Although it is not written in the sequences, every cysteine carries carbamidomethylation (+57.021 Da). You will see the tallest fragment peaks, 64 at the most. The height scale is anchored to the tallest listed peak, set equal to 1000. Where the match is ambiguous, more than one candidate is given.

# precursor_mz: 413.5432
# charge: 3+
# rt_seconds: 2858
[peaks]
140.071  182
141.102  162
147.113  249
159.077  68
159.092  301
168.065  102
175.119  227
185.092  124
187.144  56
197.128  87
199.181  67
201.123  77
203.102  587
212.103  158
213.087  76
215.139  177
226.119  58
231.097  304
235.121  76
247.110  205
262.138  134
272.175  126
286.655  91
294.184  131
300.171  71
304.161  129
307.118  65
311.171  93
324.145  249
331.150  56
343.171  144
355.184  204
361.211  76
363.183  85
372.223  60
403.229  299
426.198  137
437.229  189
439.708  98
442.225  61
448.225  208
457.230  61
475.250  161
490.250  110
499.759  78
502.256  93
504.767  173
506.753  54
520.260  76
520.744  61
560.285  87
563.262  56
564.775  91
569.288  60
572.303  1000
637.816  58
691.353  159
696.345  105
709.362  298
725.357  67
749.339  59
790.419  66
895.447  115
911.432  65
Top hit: TEIWHPNVDK (very strong, 99%)
PTMs: none | Molecular formula: C56H83N15O17 | Theoretical neutral mass: 1237.6091 Da | Error: -1.1 ppm | Share of listed intensity explained: 59% | Cleavages seen: 9 of 9 | Protein: Ubiquitin-conjugating enzyme E2 G1 (UBE2G1, P62253) | Order taken from the database: none
Assigned peaks:
- 572.303: y5
- 203.102: a2
- 231.097: b2
- 159.092: immonium W
- 709.362: y6
- 324.145: internal-WH
- 147.113: y1
- 448.225: y7++
- 355.184: y6++
- 437.229: internal-IWH
- 504.767: y8++
- 475.250: y4
- 691.353: y6-H2O
- 212.103: internal-PN
- 426.198: internal-PNVD
- 262.138: y2
- 272.175: internal-IW-CO
- 895.447: y7
- 439.708: b7++
- 311.171: internal-PNV
- 286.655: y5++
- 560.285: y9-H2O++
- 213.087: b2-H2O
- 361.211: y3
- 300.171: internal-IW
- 569.288: y9++

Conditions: Species: Homo sapiens. Sample details: strain: NB4; material: cells; medium: RPMI-1640; method: label-free nanoLC-MS/MS, Q Exactive, Top10 HCD. Peptide fragmentation: HCD.